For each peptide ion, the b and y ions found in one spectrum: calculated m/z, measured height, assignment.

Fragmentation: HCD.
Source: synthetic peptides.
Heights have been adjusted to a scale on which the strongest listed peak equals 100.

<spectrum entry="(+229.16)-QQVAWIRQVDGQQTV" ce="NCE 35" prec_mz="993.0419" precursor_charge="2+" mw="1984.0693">
<mz_values>118.086 219.134 347.193 358.229 486.287 556.332 585.356 620.362 656.393 669.896 727.409 755.920 819.949 842.472 883.979 934.502 955.556 1030.528 1111.657 1143.612 1239.716 1329.691 1400.728 1453.811 1499.797 1510.833 1627.855 1638.891</mz_values>
<intensity_values>3 5 3 40 42 10 26 6 35 5 100 4 12 22 16 4 12 5 3 4 1 7 10 4 5 2 5 2</intensity_values>
<assignment>"y1" "y2" "y3" "b1" "b2" "b7²⁺" "b3" "b8²⁺" "b4" "b9²⁺" "b10²⁺" "b11²⁺" "b12²⁺" "b5" "b13²⁺" "b14²⁺" "b6" "y9" "b7" "y10" "b8" "y11" "y12" "b10" "y13" "b11" "y14" "b12"</assignment>
</spectrum>

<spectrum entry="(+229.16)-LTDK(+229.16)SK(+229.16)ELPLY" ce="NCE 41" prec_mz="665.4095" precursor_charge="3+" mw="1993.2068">
<mz_values>182.081 295.165 343.254 392.218 444.302 458.797 502.313 505.302 559.329 680.942 718.450 745.463 802.005 826.487 916.587 991.603 1003.619 1078.635</mz_values>
<intensity_values>13 25 38 27 15 7 9 5 100 16 18 65 16 7 5 9 5 5</intensity_values>
<assignment>"y1" "y2" "b1" "y3" "b2" "b4²⁺" "b5²⁺" "y4" "b3" "b6²⁺" "y8²⁺" "b7²⁺" "b8²⁺" "y10²⁺" "b4" "y6" "b5" "y7"</assignment>
</spectrum>

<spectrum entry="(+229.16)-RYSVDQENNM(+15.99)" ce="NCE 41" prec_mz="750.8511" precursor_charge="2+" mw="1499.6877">
<mz_values>166.053 280.096 386.271 425.735 489.764 554.285 611.307 636.367 668.328 735.435 850.462 978.521 1107.563 1221.606</mz_values>
<intensity_values>15 6 10 100 12 26 18 4 6 9 53 9 12 5</intensity_values>
<assignment>"y1" "y2" "b1" "b5²⁺" "b6²⁺" "b7²⁺" "b8²⁺" "b3" "b9²⁺" "b4" "b5" "b6" "b7" "b8"</assignment>
</spectrum>

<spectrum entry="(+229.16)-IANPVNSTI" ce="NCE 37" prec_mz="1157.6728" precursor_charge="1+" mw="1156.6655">
<mz_values>233.150 343.254 414.291 528.334 625.387 724.456 838.498 925.530</mz_values>
<intensity_values>3 56 58 100 22 13 11 3</intensity_values>
<assignment>"y2" "b1" "b2" "b3" "b4" "b5" "b6" "b7"</assignment>
</spectrum>

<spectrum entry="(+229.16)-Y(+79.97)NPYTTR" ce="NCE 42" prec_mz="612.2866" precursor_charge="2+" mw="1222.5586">
<mz_values>175.119 276.167 377.214 473.200 540.278 587.243 637.330 684.296 751.373 847.359 948.407</mz_values>
<intensity_values>60 18 19 21 4 100 21 13 8 13 2</intensity_values>
<assignment>"y1" "y2" "y3" "b1" "y4" "b2" "y5" "b3" "y6" "b4" "b5"</assignment>
</spectrum>

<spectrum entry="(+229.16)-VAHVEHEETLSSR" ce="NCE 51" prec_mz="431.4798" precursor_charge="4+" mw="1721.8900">
<mz_values>175.119 262.151 269.171 318.705 329.239 349.183 383.226 400.276 451.756 462.267 537.335 563.315 636.403 692.357 765.446 821.400</mz_values>
<intensity_values>34 10 23 4 64 33 5 100 2 10 70 6 15 1 13 1</intensity_values>
<assignment>"y1" "y2" "b3²⁺" "b4²⁺" "b1" "y3" "b5²⁺" "b2" "b6²⁺" "y4" "b3" "y5" "b4" "y6" "b5" "y7"</assignment>
</spectrum>